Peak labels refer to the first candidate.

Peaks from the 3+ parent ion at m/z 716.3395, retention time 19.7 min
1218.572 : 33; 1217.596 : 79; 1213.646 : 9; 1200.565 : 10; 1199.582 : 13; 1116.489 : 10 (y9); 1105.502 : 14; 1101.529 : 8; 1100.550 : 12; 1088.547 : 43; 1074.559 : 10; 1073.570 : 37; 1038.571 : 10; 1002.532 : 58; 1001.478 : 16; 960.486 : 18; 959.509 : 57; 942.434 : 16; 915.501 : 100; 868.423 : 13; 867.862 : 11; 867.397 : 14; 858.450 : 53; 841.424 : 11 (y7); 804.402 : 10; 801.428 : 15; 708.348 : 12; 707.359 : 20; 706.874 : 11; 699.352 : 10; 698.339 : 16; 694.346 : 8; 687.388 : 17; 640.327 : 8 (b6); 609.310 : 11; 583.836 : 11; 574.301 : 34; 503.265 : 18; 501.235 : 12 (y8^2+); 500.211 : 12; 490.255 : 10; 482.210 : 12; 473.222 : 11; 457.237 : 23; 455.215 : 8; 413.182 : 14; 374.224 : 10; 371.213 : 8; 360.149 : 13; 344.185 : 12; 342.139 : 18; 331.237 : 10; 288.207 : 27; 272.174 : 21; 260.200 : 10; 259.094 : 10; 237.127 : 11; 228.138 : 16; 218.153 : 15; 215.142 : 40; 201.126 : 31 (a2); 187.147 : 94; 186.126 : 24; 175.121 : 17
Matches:
  DIGKPEVEYDC[Carbamidomethyl]DNLQHSK | 60%
Neutral mass: 2145.997 Da

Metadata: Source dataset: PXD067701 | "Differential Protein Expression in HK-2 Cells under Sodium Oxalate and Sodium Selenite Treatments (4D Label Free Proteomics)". Source organism: Homo sapiens. Recorded for this sample: strain: HK-2; material: cells; treatment: sodium oxalate. Digestion of the proteins employed trypsin. The fragmentation method was HCD, and the measurements were made on Q Exactive.